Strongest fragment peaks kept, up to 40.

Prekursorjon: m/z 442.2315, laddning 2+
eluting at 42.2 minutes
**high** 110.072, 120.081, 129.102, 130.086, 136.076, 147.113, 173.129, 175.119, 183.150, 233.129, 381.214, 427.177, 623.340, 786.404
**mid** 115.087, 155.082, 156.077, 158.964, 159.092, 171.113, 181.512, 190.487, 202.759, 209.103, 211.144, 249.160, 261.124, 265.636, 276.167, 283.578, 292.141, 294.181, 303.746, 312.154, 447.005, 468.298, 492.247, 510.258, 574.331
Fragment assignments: y1 +K at 147.113, y2 +F at 294.181, y3 +S at 381.214, y4 +E at 510.258, y5 +L at 623.340, y6 +Y at 786.404, b2 +PY at 261.124, y1-H2O at 129.102, y1-NH3 at 130.086, y4-H2O at 492.247, a2 at 233.129, imm F at 120.081, imm Y at 136.076
Sequence: PYLESFK
ID confidence: firm
Elemental formula: C43H62N8O12
Calculated mass: 882.4487 Da
Mass error: -0.3 ppm
Protein's organism: Homo sapiens
Measured neutral mass: 882.448 Da
Order taken from the database: none

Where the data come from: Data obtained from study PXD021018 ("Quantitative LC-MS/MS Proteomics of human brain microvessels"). Taxonomy: Homo sapiens. Experimental condition: material: brain microvessels; extract: tryptic peptides (FASP). The digesting enzyme was trypsin. Acquired on Q Exactive HF with HCD.